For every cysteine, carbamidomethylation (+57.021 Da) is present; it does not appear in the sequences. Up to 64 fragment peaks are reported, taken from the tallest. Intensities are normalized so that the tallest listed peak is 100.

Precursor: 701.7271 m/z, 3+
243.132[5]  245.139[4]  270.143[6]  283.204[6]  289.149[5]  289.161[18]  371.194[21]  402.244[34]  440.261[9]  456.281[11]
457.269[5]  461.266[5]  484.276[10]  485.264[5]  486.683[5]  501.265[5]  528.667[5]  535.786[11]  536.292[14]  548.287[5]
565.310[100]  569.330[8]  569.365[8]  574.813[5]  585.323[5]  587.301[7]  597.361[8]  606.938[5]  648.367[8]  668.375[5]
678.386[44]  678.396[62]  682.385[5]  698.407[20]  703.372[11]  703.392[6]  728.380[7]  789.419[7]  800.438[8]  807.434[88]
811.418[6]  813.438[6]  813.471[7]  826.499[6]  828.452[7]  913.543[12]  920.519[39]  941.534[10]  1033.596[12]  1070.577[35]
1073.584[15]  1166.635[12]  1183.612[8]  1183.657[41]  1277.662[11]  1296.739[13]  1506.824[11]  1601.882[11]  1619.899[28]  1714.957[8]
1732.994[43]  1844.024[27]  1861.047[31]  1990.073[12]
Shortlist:
#1 LEQILTKDEILELYLNR	0.99
PTMs: none; Matched intensity: 77%; Backbone bonds with an ion: 15 of 16; Precursor neutral mass: 2102.159 Da; Order not shown by the fragments: N16-R17
Assignments:
243.132[5](b2)  245.139[4](n/a)  270.143[6](n/a)  283.204[6](n/a)  289.149[5](n/a)  289.161[18](y2)  371.194[21](b3)  402.244[34](y3)  440.261[9](n/a)  456.281[11](a4)
457.269[5](n/a)  461.266[5](n/a)  484.276[10](b4)  485.264[5](int. EILE)  486.683[5](n/a)  501.265[5](n/a)  528.667[5](n/a)  535.786[11](b9^2)  536.292[14](b9^2 M+1)  548.287[5](y4-NH3)
565.310[100](y4)  569.330[8](n/a)  569.365[8](a5)  574.813[5](n/a)  585.323[5](n/a)  587.301[7](n/a)  597.361[8](b5)  606.938[5](n/a)  648.367[8](n/a)  668.375[5](n/a)
678.386[44](n/a)  678.396[62](y5)  682.385[5](n/a)  698.407[20](b6)  703.372[11](n/a)  703.392[6](y11^2)  728.380[7](n/a)  789.419[7](y6-H2O)  800.438[8](n/a)  807.434[88](y6)
811.418[6](n/a)  813.438[6](n/a)  813.471[7](n/a)  826.499[6](b7)  828.452[7](n/a)  913.543[12](n/a)  920.519[39](y7)  941.534[10](b8)  1033.596[12](y8)  1070.577[35](b9)
1073.584[15](n/a)  1166.635[12](b10-NH3)  1183.612[8](n/a)  1183.657[41](b10)  1277.662[11](y10)  1296.739[13](b11)  1506.824[11](y12)  1601.882[11](y13-H2O)  1619.899[28](y13)  1714.957[8](y14-H2O)
1732.994[43](y14)  1844.024[27](y15-NH3)  1861.047[31](y15)  1990.073[12](y16)

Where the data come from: This one is from Caulobacter vibrioides NA1000. Sample details: strain: NA1000; material: whole cells. Digestion of the proteins employed trypsin. Instrument used: timsTOF Pro.